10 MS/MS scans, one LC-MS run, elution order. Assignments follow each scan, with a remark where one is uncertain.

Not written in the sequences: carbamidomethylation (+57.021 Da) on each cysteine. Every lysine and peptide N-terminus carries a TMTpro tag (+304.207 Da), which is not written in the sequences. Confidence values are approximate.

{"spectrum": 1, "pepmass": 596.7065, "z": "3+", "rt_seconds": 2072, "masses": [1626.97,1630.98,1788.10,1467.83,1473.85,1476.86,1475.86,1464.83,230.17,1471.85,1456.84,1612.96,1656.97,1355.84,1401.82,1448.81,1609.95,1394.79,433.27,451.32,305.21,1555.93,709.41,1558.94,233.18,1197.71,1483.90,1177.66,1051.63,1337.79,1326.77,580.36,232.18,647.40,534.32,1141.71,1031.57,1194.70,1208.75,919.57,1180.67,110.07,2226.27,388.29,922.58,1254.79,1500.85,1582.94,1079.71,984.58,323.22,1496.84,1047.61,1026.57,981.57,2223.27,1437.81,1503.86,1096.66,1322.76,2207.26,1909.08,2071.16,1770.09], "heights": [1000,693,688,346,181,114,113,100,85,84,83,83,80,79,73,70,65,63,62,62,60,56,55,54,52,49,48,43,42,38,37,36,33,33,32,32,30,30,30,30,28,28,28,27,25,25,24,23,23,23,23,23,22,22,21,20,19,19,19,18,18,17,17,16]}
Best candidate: QTLKEEK
Match confidence: good
Other contenders: none
Chemical formula: C61[13C]21H141N13[15N]6O23; Precursor error: +0.1 ppm; Precursor neutral mass: 1787.098 Da; Order not shown by the fragments: none
Annotated peaks:
451.32 → y1
580.36 → y2
709.41 → y3
1141.71 → y4
1254.79 → y5
1355.84 → y6
433.27 → b1
534.32 → b2
647.40 → b3
1079.71 → b4
1208.75 → b5
1337.79 → b6
1788.10 → prec
305.21 → tag ion

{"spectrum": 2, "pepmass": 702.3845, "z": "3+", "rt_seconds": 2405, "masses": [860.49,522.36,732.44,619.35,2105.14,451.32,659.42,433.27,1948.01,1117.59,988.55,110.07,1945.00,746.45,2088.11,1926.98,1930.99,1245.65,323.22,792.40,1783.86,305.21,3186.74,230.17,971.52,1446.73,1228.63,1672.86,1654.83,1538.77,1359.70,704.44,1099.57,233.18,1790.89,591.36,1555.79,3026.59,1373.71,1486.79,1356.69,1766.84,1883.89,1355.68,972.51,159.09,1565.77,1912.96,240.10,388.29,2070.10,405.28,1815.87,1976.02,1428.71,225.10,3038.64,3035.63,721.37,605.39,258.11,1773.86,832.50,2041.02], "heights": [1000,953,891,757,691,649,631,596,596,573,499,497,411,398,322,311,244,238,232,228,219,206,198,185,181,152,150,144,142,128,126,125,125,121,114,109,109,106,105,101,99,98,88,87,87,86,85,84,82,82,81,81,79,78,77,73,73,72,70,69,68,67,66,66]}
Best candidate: QWLQQEQNSHAK
Match confidence: firm
Other contenders: none
Chemical formula: C80[13C]14H147N23[15N]4O27; Precursor error: +0.3 ppm; Precursor neutral mass: 2104.132 Da; Order not shown by the fragments: none
Annotated peaks:
451.32 → y1
522.36 → y2
659.42 → y3
746.45 → y4
1373.71 → y9
1486.79 → y10
1672.86 → y11
433.27 → b1
619.35 → b2
732.44 → b3
860.49 → b4
988.55 → b5
1117.59 → b6
1245.65 → b7
1359.70 → b8
1446.73 → b9
792.40 → b10++
1654.83 → b11
1356.69 → y9-NH3
971.52 → b5-NH3
1228.63 → b7-NH3
1428.71 → b9-H2O
1565.77 → b10-H2O
405.28 → a1
591.36 → a2
704.44 → a3
832.50 → a4
2105.14 → prec
225.10 → internal-SH
240.10 → internal-QE-H2O
258.11 → internal-QE
110.07 → immonium H
159.09 → immonium W
305.21 → tag ion

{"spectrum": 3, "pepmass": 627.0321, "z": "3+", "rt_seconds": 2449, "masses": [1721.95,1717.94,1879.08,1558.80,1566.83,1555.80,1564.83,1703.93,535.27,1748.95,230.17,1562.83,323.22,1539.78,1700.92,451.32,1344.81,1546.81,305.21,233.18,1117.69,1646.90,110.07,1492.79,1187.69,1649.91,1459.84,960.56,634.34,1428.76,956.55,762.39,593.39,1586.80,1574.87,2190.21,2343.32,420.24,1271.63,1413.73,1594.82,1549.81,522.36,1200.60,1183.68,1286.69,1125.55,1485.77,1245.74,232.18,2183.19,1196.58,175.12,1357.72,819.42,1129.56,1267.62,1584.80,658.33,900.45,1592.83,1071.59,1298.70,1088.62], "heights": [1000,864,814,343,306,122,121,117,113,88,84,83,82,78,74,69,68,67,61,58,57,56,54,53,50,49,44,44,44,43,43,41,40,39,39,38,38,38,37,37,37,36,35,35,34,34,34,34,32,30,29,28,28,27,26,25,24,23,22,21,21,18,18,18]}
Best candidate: LKEIEQNGPSR
Match confidence: tentative
Other contenders: none
Precursor neutral mass: 1878.074 Da
Annotated peaks:
175.12 → y1
658.33 → y6
900.45 → y8
1879.08 → prec
305.21 → tag ion

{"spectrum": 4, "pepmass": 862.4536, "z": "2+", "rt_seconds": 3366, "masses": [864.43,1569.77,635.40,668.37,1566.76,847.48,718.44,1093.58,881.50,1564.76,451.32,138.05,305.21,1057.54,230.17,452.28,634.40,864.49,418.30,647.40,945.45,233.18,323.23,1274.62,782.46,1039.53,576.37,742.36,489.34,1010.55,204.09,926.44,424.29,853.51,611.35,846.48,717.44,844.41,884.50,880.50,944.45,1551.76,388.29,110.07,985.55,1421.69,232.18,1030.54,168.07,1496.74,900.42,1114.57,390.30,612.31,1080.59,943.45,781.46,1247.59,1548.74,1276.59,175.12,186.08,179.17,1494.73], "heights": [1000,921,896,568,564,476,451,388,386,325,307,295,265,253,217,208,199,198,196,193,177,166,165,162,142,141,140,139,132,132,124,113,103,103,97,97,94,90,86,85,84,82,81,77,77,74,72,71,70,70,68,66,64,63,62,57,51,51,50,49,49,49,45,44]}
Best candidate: FCETTIGCK
Match confidence: good
Other contenders: none
Chemical formula: C62[13C]14H124N14[15N]4O22S2; Precursor error: -0.2 ppm; Protein's organism: Rattus norvegicus; Precursor neutral mass: 1722.893 Da; Order not shown by the fragments: E3-T5
Annotated peaks:
451.32 → y1
611.35 → y2
668.37 → y3
781.46 → y4
452.28 → b1
612.31 → b2
943.45 → b5
864.49 → y5-H2O
424.29 → a1
305.21 → tag ion

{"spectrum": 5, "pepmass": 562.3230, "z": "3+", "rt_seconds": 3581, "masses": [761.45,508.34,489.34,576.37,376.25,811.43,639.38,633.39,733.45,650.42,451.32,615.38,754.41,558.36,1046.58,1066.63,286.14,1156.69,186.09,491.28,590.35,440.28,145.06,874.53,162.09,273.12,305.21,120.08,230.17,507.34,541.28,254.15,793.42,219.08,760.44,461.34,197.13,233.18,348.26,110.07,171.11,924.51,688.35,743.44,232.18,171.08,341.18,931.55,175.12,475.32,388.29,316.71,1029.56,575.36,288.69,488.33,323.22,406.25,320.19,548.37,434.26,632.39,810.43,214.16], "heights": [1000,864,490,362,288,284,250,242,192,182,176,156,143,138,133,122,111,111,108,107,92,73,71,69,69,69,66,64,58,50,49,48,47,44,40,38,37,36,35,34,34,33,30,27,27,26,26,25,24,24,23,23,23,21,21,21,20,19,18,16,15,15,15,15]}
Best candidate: AISGQLGDMGK
Match confidence: firm
Other contenders: none
Chemical formula: C60[13C]14H127N15[15N]4O22S; Precursor error: -0.2 ppm; Protein's organism: Rattus norvegicus; Precursor neutral mass: 1683.947 Da; Order not shown by the fragments: none
Annotated peaks:
451.32 → y1
508.34 → y2
639.38 → y3
320.19 → y3++
754.41 → y4
811.43 → y5
924.51 → y6
376.25 → b1
489.34 → b2
576.37 → b3
633.39 → b4
761.45 → b5
874.53 → b6
931.55 → b7
1046.58 → b8
793.42 → y5-H2O
558.36 → b3-H2O
615.38 → b4-H2O
743.44 → b5-H2O
1029.56 → b8-NH3
348.26 → a1
461.34 → a2
548.37 → a3
733.45 → a5
145.06 → internal-SG
171.11 → internal-LG
186.09 → internal-GQ
273.12 → internal-SGQ
286.14 → internal-LGD
305.21 → tag ion

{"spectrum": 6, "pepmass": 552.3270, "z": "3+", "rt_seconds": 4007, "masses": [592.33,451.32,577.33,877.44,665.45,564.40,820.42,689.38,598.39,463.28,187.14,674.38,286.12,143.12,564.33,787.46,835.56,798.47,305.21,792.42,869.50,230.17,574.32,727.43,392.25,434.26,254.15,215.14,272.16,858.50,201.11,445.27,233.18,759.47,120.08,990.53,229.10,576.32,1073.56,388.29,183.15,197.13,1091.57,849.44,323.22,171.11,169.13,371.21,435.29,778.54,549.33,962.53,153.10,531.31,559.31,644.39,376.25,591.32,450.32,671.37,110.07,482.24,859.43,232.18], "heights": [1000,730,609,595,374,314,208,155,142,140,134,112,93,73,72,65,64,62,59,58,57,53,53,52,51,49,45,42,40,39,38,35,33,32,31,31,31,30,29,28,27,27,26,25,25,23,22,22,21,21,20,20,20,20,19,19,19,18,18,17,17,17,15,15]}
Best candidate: SAEPMGITLK
Match confidence: firm
Other contenders: none
Chemical formula: C61[13C]14H129N13[15N]4O21S; Precursor error: -1.8 ppm; Protein's organism: Rattus norvegicus; Precursor neutral mass: 1653.959 Da; Order not shown by the fragments: none
Annotated peaks:
451.32 → y1
564.40 → y2
665.45 → y3
778.54 → y4
835.56 → y5
392.25 → b1
463.28 → b2
592.33 → b3
689.38 → b4
820.42 → b5
877.44 → b6
990.53 → b7
1091.57 → b8
445.27 → b2-H2O
574.32 → b3-H2O
671.37 → b4-H2O
859.43 → b6-H2O
1073.56 → b8-H2O
435.29 → a2
564.33 → a3
792.42 → a5
849.44 → a6
962.53 → a7
143.12 → internal-GI-CO
171.11 → internal-GI
187.14 → internal-IT-CO
197.13 → internal-IT-H2O
201.11 → internal-PM-CO
215.14 → internal-IT
229.10 → internal-PM
254.15 → internal-GIT-H2O
272.16 → internal-GIT
286.12 → internal-PMG
305.21 → tag ion

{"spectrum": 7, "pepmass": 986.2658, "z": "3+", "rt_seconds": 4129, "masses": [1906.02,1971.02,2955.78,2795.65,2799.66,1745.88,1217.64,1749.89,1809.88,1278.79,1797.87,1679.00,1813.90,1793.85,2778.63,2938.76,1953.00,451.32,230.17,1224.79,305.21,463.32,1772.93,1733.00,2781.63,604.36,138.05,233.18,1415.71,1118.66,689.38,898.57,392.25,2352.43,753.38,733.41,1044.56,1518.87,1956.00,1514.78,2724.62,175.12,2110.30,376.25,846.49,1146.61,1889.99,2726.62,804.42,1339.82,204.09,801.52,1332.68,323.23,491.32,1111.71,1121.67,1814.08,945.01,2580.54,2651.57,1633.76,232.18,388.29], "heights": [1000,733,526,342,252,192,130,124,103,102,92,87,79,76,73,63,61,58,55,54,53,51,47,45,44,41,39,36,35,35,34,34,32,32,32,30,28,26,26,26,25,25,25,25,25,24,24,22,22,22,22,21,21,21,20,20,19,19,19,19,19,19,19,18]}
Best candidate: ALDEIKPLEDLNNKK
Match confidence: good
Other contenders: none
Chemical formula: C108[13C]28H230N24[15N]8O38; Precursor error: +0.2 ppm; Precursor neutral mass: 2955.776 Da; Order not shown by the fragments: L2-D3, P7-E9, N12-K14
Annotated peaks:
451.32 → y1
1111.71 → y4
1224.79 → y5
1339.82 → y6
1679.00 → y9
376.25 → b1
604.36 → b3
733.41 → b4
846.49 → b5
1278.79 → b6
1733.00 → b10
305.21 → tag ion

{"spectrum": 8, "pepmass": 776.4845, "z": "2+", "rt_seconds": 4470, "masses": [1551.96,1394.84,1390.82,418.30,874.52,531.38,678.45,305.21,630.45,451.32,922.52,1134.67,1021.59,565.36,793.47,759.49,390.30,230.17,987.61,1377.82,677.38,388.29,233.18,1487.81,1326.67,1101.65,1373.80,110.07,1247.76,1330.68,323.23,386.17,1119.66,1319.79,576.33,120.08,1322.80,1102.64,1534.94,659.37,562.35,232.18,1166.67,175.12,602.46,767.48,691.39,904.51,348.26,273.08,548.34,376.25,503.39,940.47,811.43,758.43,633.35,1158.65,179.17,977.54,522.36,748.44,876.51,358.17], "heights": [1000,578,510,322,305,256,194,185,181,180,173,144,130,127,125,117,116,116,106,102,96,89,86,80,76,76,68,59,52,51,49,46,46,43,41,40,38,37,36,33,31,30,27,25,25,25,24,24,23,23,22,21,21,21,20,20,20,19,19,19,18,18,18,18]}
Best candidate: LLVEDLNK
Match confidence: firm
Other contenders: none
Chemical formula: C58[13C]14H124N12[15N]4O20; Precursor error: +1.0 ppm; Protein's organism: Rattus norvegicus; Precursor neutral mass: 1550.954 Da; Order not shown by the fragments: none
Annotated peaks:
451.32 → y1
565.36 → y2
678.45 → y3
793.47 → y4
922.52 → y5
1021.59 → y6
1134.67 → y7
418.30 → b1
531.38 → b2
630.45 → b3
759.49 → b4
874.52 → b5
987.61 → b6
1101.65 → b7
548.34 → y2-NH3
904.51 → y5-H2O
390.30 → a1
503.39 → a2
602.46 → a3
767.48 → prec-H2O++
1551.96 → prec
305.21 → tag ion

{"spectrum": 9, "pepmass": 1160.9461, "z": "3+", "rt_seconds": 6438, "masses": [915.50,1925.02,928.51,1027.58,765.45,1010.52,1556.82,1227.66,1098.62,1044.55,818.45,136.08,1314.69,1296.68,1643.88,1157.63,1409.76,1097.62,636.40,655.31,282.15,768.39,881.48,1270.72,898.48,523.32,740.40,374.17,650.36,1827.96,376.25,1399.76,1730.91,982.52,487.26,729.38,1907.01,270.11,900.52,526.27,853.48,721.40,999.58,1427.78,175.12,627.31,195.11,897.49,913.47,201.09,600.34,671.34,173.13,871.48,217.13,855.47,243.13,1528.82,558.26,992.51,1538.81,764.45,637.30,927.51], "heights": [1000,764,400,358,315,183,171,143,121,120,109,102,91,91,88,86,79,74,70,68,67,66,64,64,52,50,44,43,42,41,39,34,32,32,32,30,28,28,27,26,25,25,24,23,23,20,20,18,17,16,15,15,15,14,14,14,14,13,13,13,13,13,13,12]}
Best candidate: AFLEYVAESLEPPSPFELLEPPATGGFLR
Match confidence: firm
Other contenders: none
Chemical formula: C158[13C]7H247N33[15N]2O47; Precursor error: -0.7 ppm; Protein's organism: Rattus norvegicus; Precursor neutral mass: 3479.816 Da; Order not shown by the fragments: P15-F16, T24-L28
Annotated peaks:
175.12 → y1
650.36 → y6
721.40 → y7
818.45 → y8
915.50 → y9
1044.55 → y10
1157.63 → y11
1270.72 → y12
1399.76 → y13
1643.88 → y15
1730.91 → y16
1827.96 → y17
1925.02 → y18
376.25 → b1
523.32 → b2
636.40 → b3
765.45 → b4
928.51 → b5
1027.58 → b6
1098.62 → b7
1227.66 → b8
1314.69 → b9
1427.78 → b10
1556.82 → b11
897.49 → y9-H2O
898.48 → y9-NH3
1528.82 → y14-H2O
1907.01 → y18-H2O
1296.68 → b9-H2O
1409.76 → b10-H2O
1538.81 → b11-H2O
900.52 → a5
999.58 → a6
195.11 → internal-PP
201.09 → internal-AE
243.13 → internal-LE
282.15 → internal-PPS
374.17 → internal-PFE
487.26 → internal-PFEL
526.27 → internal-PPSPF
558.26 → internal-PSPFE
600.34 → internal-PFELL
655.31 → internal-PPSPFE
671.34 → internal-PSPFEL
729.38 → internal-PFELLE
136.08 → immonium Y

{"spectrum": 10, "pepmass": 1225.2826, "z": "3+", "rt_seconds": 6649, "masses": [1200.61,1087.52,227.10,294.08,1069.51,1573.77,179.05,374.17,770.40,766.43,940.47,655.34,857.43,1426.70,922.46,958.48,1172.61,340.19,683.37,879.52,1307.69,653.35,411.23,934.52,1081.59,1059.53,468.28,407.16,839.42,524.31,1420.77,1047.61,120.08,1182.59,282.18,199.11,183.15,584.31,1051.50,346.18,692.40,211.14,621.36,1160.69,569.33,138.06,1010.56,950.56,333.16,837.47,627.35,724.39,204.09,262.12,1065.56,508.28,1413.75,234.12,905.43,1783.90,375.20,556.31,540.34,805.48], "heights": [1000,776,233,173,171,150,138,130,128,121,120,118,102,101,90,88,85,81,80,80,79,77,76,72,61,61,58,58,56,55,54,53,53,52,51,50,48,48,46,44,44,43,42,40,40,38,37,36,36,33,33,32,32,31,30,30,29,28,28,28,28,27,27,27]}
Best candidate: YTNSSTEIPEFPIAPEIALELLMAANFLDC
Match confidence: good
Other contenders: none
Chemical formula: C160[13C]7H258N34[15N]2O52S2; Precursor error: -0.2 ppm; Precursor neutral mass: 3672.826 Da; Order not shown by the fragments: P9-E10, P12-I13, A14-F27
Annotated peaks:
179.05 → y1
294.08 → y2
407.16 → y3
468.28 → b1
569.33 → b2
683.37 → b3
770.40 → b4
857.43 → b5
958.48 → b6
1087.52 → b7
1200.61 → b8
1426.70 → b10
1573.77 → b11
1783.90 → b13
839.42 → b5-H2O
940.47 → b6-H2O
1069.51 → b7-H2O
1182.59 → b8-H2O
1059.53 → a7
1172.61 → a8
183.15 → internal-IP-CO
199.11 → internal-PE-CO
211.14 → internal-IP
227.10 → internal-PE
234.12 → internal-NF-CO
262.12 → internal-NF
282.18 → internal-PIA
333.16 → internal-ANF
340.19 → internal-EIP
374.17 → internal-PEF
375.20 → internal-NFL
411.23 → internal-IAPE
508.28 → internal-PIAPE
524.31 → internal-PEIAL
584.31 → internal-PEFPI
621.36 → internal-PIAPEI
653.35 → internal-PEIALE
655.34 → internal-PEFPIA
120.08 → immonium F

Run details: Source organism: Rattus norvegicus. Recorded for this sample: material: hippocampus; time: aged (70 weeks old at start); tmt mix: ethanol gavage and water gavage rats; fraction: 7. The peptides come from proteins digested with trypsin. Analysis was carried out on Q Exactive HF.